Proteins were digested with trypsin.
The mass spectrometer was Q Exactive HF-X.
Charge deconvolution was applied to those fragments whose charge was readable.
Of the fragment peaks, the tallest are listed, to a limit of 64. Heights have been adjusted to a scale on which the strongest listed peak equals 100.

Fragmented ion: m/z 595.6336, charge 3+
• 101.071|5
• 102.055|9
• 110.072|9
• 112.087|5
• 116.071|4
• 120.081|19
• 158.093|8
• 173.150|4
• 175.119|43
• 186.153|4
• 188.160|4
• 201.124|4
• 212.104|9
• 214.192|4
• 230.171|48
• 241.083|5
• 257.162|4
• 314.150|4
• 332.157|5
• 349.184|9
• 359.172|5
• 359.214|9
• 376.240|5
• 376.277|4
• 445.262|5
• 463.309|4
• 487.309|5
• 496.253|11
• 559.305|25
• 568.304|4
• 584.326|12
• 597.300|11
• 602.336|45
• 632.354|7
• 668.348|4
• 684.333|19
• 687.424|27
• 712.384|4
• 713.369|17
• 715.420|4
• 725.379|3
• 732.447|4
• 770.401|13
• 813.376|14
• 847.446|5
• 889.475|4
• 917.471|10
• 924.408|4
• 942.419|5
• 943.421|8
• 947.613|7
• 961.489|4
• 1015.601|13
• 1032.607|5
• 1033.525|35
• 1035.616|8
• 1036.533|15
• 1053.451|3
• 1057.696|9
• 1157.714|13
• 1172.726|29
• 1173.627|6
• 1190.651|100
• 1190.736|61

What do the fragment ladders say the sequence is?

The neutral mass is 1783.879 Da for the 3+ precursor at m/z 595.6336.

y-ion ladder, read starting at the C-terminus, from H2O plus a proton (19.018):
y1 175.119: +156.101 = R
y3 349.184: +174.065 = possibly S + S
y4 496.253: +147.069 = F
y5 597.300: +101.047 = T
y6 684.333: +87.033 = S
y7 813.376: +129.043 = E
y8 942.419: +129.043 = E
What is left from the last y ion to MH+: 842.47 = a gap, not read here

The b ladder begins at 1.007 (a proton) and is read from the N-terminus:
b2 487.309: +486.302 = a gap that could be E + K(+229.16)
b3 602.336: +115.027 = D
b4 715.420: +113.084 = L/I

Across the two ladders, b 715.420 to the complement of y 942.419: 128.05 = Q

Partial sequence: [gap 486.302]DLQEESTF[gap 174.065]R. Read L as L or I.

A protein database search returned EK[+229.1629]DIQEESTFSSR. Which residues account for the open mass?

486.302: EK[+229.1629], 486.300 by calculation
174.065: SS, 174.064 by calculation
Its calculated mass is 1783.879 Da, and the precursor gives 1783.879.

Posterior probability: 99%
Fragment annotation: 175.119 y1, 349.184 y3, 496.253 y4, 597.300 y5, 684.333 y6, 813.376 y7, 942.419 y8, 487.309 b2, 602.336 b3, 715.420 b4, 158.093 y1-NH3, 332.157 y3-NH3, 924.408 y8-H2O, 1053.451 y9-NH3, 584.326 b3-H2O, 102.055 a1, 687.424 a4, 101.071 Imm-Q, 112.087 Imm-R-NH3, 120.081 Imm-F, 230.171 intact tag